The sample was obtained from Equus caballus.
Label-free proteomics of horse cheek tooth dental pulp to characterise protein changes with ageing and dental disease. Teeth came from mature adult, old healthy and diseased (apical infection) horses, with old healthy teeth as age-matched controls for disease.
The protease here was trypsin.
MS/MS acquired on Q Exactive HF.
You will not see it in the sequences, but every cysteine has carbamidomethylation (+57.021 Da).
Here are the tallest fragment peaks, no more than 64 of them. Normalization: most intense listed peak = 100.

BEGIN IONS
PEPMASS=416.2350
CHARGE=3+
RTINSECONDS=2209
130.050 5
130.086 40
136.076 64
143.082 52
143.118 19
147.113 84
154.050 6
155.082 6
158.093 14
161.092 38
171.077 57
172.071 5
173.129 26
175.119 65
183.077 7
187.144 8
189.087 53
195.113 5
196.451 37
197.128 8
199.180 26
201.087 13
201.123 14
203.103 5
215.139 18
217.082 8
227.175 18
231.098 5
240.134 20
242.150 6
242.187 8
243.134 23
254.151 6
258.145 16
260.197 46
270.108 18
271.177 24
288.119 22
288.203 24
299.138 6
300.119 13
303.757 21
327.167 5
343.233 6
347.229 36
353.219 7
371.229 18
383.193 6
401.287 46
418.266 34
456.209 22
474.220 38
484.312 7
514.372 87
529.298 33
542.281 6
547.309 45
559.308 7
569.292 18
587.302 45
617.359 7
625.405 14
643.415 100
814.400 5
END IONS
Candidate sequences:
  SEKELLEASLK - high
Mods: none
Elemental formula: C54H95N13O20
Source protein: Carboxylic ester hydrolase (LOC100050685, A0A9L0SFT5)
Precursor neutral mass: 1245.683 Da
Order not shown by the fragments: S1-E2, K3-E4
Explained peaks: 147.113: y_1 | 260.197: y_2 | 347.229: y_3 | 418.266: y_4 | 547.309: y_5 | 217.082: b_2 | 474.220: b_4 | 587.302: b_5 | 130.086: y_1-17 | 242.187: y_2-18 | 201.123: y_4-17^2+ | 529.298: y_5-18 | 327.167: b_3-18 | 456.209: b_4-18 | 569.292: b_5-18 | 542.281: b_10-17^2+ | 189.087: a_2 | 559.308: a_5 | 270.108: internal-EAS-18 | 288.119: internal-EAS | 353.219: internal-KEL-18 | 371.229: internal-KEL | 484.312: internal-KELL